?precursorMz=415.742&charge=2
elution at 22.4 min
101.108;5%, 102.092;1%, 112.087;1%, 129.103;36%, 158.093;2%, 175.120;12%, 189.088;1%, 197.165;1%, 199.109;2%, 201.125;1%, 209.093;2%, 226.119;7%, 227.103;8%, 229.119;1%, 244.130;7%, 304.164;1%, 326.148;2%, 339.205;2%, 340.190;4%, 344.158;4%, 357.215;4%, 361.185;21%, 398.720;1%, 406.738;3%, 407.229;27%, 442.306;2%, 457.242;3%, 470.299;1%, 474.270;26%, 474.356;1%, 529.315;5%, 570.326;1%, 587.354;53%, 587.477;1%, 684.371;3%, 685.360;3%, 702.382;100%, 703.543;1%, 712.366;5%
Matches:
1. KDLLGER (firm)
Modified residues: none
Elemental formula: C35H63N11O12
Theoretical neutral mass: 829.4658 Da
Backbone bonds with an ion: 6 of 6
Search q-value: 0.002
Measured neutral mass: 829.469 Da
Peaks accounted for: 175.120 [y1]; 304.164 [y2]; 361.185 [y3]; 474.270 [y4]; 587.354 [y5]; 702.382 [y6]; 244.130 [b2]; 357.215 [b3]; 470.299 [b4]; 158.093 [y1-NH3]; 344.158 [y3-NH3]; 457.242 [y4-NH3]; 570.326 [y5-NH3]; 684.371 [y6-H2O]; 685.360 [y6-NH3]; 226.119 [b2-H2O]; 227.103 [b2-NH3]; 339.205 [b3-H2O]; 340.190 [b3-NH3]; 101.108 [a1]; 442.306 [a4]; 406.738 [parent-H2O(2+)]; 407.229 [parent-NH3(2+)]; 201.125 [internal DL-CO]; 229.119 [internal DL]; 112.087 [Imm-R-NH3]

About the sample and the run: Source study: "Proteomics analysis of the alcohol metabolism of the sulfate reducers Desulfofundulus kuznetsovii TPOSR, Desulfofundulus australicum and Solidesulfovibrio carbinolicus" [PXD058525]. Sample conditions: material: cells; genotype: wild type; treatment: electron donor: methanol; dose: 20 mM; medium: sulfate basal medium with cobalt and vitamin B12; time: mid-exponential phase. Proteins were digested with trypsin. Mass spectrometer Orbitrap Exploris 480, fragmentation HCD.